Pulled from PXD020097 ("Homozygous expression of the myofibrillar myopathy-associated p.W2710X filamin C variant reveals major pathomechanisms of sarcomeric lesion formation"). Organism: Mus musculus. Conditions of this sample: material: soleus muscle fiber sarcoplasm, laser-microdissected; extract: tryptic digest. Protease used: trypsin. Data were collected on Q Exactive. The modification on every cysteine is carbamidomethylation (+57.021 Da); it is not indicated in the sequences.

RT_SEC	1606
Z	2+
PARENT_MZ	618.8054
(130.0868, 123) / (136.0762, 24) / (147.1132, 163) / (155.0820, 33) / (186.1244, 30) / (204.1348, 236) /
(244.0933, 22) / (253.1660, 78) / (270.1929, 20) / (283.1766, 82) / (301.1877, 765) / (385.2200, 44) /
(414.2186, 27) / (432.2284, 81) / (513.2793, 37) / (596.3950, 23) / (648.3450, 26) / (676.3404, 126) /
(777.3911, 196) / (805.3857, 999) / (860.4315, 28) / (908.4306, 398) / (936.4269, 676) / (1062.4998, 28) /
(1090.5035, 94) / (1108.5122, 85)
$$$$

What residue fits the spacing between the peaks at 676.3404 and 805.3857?
The gap is 129.0453, which matches glutamate (E), residue mass 129.0426.

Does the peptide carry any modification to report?
The answer is no.

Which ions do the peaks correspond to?
- 130.0868: y1-NH3
- 136.0762: Imm-Y
- 147.1132: y1
- 155.0820: PG internal
- 186.1244: y2-H2O
- 204.1348: y2
- 244.0933: DQ internal
- 253.1660: b2-NH3
- 270.1929: b2
- 283.1766: y3-H2O
- 301.1877: y3
- 385.2200: b3
- 414.2186: y4-H2O
- 432.2284: y4
- 513.2793: b4
- 648.3450: a5
- 676.3404: b5
- 777.3911: a6
- 805.3857: b6
- 908.4306: a7
- 936.4269: b7
- 1062.4998: a9
- 1090.5035: b9

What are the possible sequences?
IRDQYEMPGK - high, 99%

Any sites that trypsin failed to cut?
Uncut after R2; total 1.

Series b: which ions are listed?
b2, b3, b4, b5, b6, b7 and b9.

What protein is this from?
Titin (Ttn, A2ASS6), residues 33794 to 33803.